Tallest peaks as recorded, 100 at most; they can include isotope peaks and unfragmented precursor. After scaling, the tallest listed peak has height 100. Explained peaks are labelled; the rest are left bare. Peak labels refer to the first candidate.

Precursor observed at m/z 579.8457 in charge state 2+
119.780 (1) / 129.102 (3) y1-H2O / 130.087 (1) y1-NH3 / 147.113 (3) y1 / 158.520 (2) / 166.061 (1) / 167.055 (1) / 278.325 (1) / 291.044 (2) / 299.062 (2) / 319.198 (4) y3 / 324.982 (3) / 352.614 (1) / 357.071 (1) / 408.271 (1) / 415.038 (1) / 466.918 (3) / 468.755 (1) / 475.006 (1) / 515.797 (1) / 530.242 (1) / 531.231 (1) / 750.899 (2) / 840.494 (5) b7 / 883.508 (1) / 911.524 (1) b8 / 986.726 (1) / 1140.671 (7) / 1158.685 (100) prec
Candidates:
  VIREKVDATK (prob. 90%)
Modifications: none | Precursor mass error: +0.0 ppm | Explained intensity: 78% | Species: Escherichia coli

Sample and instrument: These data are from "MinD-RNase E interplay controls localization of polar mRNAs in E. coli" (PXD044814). The origin of the sample is Escherichia coli. The study asks which proteins localize E. coli mRNAs to the cell poles. Polar transcripts tagged with MS2 binding sites, or an untagged binding-site control, were expressed in a minicell-producing strain. Proteins bound to MS2-GFP were pulled down from purified minicells with anti-GFP and identified by LC-MS/MS. The protease used was trypsin. Data were collected on Q Exactive Plus. Charge deconvolution was applied to those fragments whose charge was readable.